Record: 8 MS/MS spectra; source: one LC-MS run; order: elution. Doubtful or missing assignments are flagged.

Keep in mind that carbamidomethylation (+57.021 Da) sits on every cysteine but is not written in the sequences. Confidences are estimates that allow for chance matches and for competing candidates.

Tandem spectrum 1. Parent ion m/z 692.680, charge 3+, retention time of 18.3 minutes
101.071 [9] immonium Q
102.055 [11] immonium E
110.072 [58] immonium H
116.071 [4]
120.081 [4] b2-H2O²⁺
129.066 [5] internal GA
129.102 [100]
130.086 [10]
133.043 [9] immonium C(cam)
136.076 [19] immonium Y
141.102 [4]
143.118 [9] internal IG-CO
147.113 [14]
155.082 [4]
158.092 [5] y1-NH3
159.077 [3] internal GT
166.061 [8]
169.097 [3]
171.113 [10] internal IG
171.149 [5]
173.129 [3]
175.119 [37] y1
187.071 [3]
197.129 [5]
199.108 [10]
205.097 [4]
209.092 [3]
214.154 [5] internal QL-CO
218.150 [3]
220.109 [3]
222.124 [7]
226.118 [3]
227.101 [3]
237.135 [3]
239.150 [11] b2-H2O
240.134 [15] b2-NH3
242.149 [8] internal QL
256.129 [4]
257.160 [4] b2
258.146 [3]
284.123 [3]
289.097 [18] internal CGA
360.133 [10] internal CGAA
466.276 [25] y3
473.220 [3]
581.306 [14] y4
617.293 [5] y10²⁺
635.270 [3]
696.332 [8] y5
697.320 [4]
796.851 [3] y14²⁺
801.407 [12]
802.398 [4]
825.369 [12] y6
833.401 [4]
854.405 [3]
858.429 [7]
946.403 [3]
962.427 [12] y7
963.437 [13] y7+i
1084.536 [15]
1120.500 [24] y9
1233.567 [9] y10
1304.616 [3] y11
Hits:
1) KQLLCGAAIGTHEDDKYR picked at isotope +1 | 0.85

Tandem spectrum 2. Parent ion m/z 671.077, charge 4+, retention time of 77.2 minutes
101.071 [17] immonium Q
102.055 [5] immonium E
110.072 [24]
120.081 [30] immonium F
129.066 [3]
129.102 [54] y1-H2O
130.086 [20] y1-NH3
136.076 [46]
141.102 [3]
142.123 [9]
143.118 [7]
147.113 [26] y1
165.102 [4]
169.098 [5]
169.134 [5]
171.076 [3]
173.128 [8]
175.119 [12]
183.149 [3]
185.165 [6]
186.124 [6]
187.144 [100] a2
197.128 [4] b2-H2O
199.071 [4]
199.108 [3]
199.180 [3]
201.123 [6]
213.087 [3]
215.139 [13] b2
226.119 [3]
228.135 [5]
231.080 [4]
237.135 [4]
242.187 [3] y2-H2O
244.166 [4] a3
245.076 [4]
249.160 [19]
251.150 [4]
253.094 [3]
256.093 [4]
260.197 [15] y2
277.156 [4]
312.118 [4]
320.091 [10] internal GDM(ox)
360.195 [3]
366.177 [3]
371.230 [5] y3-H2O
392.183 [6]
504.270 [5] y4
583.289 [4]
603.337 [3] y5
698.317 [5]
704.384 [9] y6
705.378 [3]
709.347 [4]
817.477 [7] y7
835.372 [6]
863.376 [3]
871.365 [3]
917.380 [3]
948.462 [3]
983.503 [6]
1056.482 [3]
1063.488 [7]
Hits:
1) TIGDM(ox)FQNQDRNQDGKITVDELK | 0.90

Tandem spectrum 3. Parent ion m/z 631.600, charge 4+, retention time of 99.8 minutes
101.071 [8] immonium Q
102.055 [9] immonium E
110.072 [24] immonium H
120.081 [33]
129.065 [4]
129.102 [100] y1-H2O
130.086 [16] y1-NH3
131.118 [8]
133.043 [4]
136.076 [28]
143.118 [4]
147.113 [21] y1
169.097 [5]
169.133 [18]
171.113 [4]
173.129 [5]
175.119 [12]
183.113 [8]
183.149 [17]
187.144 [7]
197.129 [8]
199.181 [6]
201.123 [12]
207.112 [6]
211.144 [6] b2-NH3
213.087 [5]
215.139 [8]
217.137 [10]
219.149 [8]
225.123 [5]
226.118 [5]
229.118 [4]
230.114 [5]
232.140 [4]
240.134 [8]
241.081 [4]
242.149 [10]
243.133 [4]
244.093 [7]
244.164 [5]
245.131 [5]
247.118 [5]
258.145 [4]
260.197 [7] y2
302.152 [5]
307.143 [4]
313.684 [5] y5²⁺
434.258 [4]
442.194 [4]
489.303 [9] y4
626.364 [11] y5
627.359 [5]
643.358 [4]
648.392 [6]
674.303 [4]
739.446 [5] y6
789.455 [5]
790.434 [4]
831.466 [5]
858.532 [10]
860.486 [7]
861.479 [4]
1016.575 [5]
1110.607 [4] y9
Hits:
1) KVSDKEKIDQLQEELLHTQLK picked at isotope +1 | 0.65
2) KVSDKEKIDQ(deam)LQEELLHTQLK | 0.20
3) KVSDKEKIDQLQ(deam)EELLHTQLK | 0.05

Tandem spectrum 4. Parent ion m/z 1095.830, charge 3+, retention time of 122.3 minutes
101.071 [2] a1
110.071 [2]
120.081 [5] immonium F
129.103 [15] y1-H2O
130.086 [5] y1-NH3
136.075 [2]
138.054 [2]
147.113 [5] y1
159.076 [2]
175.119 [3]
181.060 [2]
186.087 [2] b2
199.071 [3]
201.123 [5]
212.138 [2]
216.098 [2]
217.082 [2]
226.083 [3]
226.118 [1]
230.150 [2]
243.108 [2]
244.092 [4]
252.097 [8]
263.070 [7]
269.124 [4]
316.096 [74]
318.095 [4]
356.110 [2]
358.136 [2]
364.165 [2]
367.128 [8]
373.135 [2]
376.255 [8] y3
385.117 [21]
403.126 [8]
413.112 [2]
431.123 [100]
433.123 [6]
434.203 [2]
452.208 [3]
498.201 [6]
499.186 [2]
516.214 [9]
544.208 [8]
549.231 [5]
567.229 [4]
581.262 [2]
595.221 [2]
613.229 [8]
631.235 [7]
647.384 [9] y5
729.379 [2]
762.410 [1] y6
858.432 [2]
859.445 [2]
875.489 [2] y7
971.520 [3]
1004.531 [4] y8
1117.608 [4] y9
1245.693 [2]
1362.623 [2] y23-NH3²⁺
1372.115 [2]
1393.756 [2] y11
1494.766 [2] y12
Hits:
1) QGMDLSANQDEETDQETFQ(deam)LEIDRDTKK | 0.20
2) QGMDLSAN(deam)QDEETDQETFQLEIDRDTKK | 0.20
3) QGMDLSANQDEETDQ(deam)ETFQLEIDRDTKK | 0.15
4) QGMDLSANQ(deam)DEETDQETFQLEIDRDTKK | 0.15
The fragments leave the site open.

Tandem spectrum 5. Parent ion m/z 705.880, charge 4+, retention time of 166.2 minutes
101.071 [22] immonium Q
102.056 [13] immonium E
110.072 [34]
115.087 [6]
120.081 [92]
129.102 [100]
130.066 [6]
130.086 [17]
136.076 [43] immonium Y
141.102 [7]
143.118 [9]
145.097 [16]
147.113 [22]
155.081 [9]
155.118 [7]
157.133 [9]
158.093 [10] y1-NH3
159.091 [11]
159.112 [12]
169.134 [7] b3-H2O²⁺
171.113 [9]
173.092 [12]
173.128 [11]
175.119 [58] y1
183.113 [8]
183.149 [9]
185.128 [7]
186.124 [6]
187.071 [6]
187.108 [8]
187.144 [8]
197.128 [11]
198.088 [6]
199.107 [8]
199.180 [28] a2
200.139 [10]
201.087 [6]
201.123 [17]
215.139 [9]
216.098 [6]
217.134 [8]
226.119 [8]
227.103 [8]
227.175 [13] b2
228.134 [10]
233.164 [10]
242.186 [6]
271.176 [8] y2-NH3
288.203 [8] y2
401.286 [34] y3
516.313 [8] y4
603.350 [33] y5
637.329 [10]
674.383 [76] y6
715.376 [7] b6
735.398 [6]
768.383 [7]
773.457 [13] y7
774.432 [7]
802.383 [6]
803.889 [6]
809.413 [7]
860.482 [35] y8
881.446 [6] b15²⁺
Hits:
1) ILKAECLAM(ox)LGRYPEAQSVASDILR | 0.90

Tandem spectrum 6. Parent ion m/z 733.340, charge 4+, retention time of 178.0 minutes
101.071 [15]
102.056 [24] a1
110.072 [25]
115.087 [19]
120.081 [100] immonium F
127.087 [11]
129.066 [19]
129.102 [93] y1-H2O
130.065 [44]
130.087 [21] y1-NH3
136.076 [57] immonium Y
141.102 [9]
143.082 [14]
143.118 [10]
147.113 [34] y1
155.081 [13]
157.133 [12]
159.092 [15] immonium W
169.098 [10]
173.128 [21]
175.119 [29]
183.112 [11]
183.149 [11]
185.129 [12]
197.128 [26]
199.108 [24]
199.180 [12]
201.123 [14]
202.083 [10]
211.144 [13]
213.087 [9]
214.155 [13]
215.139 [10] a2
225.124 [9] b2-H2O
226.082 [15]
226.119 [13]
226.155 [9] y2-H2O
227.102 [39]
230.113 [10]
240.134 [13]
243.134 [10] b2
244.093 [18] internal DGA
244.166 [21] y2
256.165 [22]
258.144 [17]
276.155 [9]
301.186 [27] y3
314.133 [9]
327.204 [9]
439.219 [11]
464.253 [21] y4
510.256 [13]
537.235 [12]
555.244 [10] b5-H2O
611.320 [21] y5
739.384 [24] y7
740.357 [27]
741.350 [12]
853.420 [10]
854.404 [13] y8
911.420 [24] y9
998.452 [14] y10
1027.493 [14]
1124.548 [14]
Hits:
1) Q(deam)LENSLNEFGEKWELNSGDGAFYGPK | 0.70
2) QLENSLN(deam)EFGEKWELNSGDGAFYGPK | 0.10
3) QLEN(deam)SLNEFGEKWELNSGDGAFYGPK | 0.05
The fragments leave the site open.

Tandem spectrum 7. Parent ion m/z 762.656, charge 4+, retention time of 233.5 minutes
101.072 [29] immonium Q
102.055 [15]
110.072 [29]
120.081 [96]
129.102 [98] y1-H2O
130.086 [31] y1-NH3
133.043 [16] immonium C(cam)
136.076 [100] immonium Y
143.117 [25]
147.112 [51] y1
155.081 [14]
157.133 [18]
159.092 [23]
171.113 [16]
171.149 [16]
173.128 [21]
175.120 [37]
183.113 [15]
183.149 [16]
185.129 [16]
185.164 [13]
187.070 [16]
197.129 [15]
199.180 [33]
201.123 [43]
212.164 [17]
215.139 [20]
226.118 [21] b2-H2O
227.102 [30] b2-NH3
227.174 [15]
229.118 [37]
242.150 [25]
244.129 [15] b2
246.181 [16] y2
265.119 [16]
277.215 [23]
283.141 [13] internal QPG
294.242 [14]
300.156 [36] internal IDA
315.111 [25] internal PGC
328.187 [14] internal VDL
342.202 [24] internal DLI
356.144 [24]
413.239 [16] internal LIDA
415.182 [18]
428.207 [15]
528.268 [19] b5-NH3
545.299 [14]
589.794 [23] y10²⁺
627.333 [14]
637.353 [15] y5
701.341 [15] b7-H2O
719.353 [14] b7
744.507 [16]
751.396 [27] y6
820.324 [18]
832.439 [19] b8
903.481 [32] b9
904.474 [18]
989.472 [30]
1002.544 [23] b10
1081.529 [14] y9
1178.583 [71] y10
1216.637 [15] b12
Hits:
1) DKTISSSLAVVDLIDAIQPGCINYDLVK | 0.90

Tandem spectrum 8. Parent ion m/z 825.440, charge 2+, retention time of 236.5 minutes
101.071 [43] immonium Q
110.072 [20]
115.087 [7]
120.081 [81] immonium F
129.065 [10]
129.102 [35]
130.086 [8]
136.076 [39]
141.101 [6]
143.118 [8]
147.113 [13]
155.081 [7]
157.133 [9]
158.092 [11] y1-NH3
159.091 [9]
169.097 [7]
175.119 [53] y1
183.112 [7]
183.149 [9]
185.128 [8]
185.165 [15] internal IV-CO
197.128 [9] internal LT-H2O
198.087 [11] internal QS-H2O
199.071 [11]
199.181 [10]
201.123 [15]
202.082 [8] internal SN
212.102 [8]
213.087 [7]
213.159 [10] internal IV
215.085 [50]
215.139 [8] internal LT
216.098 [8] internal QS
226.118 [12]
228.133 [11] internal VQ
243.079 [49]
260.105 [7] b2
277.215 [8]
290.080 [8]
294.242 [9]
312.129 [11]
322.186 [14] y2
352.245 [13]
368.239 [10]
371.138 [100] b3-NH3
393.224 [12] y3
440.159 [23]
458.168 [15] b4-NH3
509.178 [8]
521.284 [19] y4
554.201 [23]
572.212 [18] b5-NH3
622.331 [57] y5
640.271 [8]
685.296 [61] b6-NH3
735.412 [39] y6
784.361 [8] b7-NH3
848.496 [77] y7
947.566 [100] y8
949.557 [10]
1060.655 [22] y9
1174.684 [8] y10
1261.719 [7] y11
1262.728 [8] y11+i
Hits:
1) CVQSNIVLLTQAFR picked at isotope +1 | 0.70
2) (ac)-CVSSNIVLLTQAFR | 0.20
The fragments do not clearly separate these candidates.

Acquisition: The sample was taken from Homo sapiens. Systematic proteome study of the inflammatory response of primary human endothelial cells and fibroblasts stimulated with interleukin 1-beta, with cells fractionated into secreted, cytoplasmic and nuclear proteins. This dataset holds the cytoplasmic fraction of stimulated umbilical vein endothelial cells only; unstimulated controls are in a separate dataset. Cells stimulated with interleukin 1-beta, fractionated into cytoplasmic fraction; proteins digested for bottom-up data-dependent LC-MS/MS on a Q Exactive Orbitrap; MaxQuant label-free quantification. Recorded for this sample: strain: HUVEC (primary human umbilical vein endothelial cells); material: endothelial cells; treatment: interleukin 1-beta; extract: cytoplasmic fraction; method: Q Exactive, data-dependent acquisition, label-free. Proteolysis: trypsin. Fragmentation used: HCD.